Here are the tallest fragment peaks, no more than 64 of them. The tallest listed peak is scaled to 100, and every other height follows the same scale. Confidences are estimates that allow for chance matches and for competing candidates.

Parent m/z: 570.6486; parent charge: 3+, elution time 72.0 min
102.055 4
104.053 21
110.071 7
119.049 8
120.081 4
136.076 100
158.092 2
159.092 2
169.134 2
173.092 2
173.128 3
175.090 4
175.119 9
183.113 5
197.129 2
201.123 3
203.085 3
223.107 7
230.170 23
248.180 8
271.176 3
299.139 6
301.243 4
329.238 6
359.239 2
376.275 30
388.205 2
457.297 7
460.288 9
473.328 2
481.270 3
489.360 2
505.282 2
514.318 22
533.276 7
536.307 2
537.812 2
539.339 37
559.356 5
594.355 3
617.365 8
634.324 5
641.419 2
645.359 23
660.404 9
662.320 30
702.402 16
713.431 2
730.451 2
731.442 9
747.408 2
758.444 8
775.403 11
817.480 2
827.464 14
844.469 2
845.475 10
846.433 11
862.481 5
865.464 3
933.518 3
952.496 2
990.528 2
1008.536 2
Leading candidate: (+229.16)-VQGMLSYYYK(+229.16)
Confidence: secure
Modifications: a TMT 6/10/11-plex tag on the N-terminus and a TMT 6/10/11-plex tag on K10; Elemental formula: C75[13C]8H126N14[15N]2O20S; Calculated mass: 1708.9264 Da; Precursor mass error: -1.4 ppm; Share of listed intensity explained: 64%; Measured neutral mass: 1708.924 Da; Cleavage: one end was not made by the enzyme; Order taken from the database: none
Peak labels: 376.275 -> y1, 539.339 -> y2, 702.402 -> y3, 865.464 -> y4, 952.496 -> y5, 329.238 -> b1, 457.297 -> b2, 514.318 -> b3, 645.359 -> b4, 758.444 -> b5, 845.475 -> b6, 1008.536 -> b7, 827.464 -> b6-H2O, 990.528 -> b7-H2O, 301.243 -> a1, 617.365 -> a4, 730.451 -> a5, 817.480 -> a6, 173.128 -> LS-CO internal, 183.113 -> LS-H2O internal, 201.123 -> LS internal, 104.053 -> imm. M, 136.076 -> imm. Y, 230.170 -> tag ion

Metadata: Sample origin: Oreochromis niloticus niloticus. Sample conditions: fraction: 10. Proteins were digested with trypsin. The instrument was Q Exactive, and the fragmentation method was HCD.